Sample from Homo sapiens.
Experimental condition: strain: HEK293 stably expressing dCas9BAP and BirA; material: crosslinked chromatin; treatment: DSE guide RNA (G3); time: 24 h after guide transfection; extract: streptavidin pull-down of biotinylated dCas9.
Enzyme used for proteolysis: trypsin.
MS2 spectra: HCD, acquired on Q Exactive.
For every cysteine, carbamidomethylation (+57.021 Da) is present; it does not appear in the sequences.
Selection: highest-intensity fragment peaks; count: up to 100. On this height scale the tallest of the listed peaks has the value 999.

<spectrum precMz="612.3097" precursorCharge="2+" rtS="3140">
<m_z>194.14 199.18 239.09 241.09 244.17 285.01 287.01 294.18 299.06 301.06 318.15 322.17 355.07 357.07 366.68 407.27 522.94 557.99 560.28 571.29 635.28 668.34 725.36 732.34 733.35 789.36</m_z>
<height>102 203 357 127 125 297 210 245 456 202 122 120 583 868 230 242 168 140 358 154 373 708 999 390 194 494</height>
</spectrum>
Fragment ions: a3 at 294.18; y5++ at 318.15; b3 at 322.17; y6++ at 366.68; y5-CH4SO at 571.29; y5 at 635.28; y6-CH4SO at 668.34; y7-CH4SO at 725.36; y6 at 732.34; y7 at 789.36
Top hit: (pyro)-QPLLGPPESM(ox)R - good, 90%
Calculated monoisotopic mass: 1222.6016 Da | Backbone bonds with an ion: 4 of 10 | Precursor neutral mass: 1222.605 Da | Order not shown by the fragments: Q1-L3, P7-R11